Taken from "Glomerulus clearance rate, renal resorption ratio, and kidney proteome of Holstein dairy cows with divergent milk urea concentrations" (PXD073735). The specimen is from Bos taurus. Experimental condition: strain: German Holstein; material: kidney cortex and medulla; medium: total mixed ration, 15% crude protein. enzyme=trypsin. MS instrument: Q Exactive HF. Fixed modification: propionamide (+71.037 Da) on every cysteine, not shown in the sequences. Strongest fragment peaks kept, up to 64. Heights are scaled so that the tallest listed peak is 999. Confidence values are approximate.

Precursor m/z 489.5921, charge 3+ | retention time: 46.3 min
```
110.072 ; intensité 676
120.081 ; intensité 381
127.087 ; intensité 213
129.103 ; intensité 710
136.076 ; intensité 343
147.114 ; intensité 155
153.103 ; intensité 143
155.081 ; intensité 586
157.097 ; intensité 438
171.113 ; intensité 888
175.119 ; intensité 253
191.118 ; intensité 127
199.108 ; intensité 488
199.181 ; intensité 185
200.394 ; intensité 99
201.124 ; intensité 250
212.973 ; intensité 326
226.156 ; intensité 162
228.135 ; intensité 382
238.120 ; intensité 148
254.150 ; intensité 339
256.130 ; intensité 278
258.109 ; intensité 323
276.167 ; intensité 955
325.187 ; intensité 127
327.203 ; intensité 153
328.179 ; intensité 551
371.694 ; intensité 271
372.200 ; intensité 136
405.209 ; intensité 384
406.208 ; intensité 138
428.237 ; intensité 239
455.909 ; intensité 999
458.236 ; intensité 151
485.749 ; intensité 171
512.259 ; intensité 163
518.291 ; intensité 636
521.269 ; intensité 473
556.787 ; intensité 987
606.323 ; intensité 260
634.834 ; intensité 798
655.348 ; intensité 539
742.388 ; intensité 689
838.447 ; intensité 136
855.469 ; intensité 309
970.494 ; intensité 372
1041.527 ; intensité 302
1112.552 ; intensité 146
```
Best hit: TPGVAADLSHIETR [confident, 99%]
Elemental formula: C62H103N19O22
Protein: Malate dehydrogenase, mitochondrial (MDH2, Q32LG3)
Taxon: Bos taurus
Measured neutral mass: 1465.754 Da
Peaks accounted for: 455.909 [y13(3+)]; 556.787 [y10(2+)]; 276.167 [y2]; 171.113 [a2]; 634.834 [y12(2+)]; 129.103 [int GV-CO]; 742.388 [y6]; 110.072 [H immonium]; 518.291 [y4]; 155.081 [int PG]; 328.179 [y5(2+)]; 655.348 [y5]; 199.108 [b2]; 521.269 [y9(2+)]; 157.097 [int GV]; 405.209 [y3]; 228.135 [a3]; 970.494 [y8]; 254.150 [int PGV]; 258.109 [int AAD]; 855.469 [y7]; 1041.527 [y9]; 256.130 [b3]; 371.694 [y6(2+)]; 606.323 [y11(2+)]; 175.119 [y1]; 201.124 [int LS]; 428.237 [y7(2+)]; 127.087 [int PG-CO]; 485.749 [y8(2+)]; 512.259 [y9-H2O(2+)]; 238.120 [b3-H2O]; 1112.552 [y10]; 838.447 [y7-NH3]; 325.187 [int PGVA]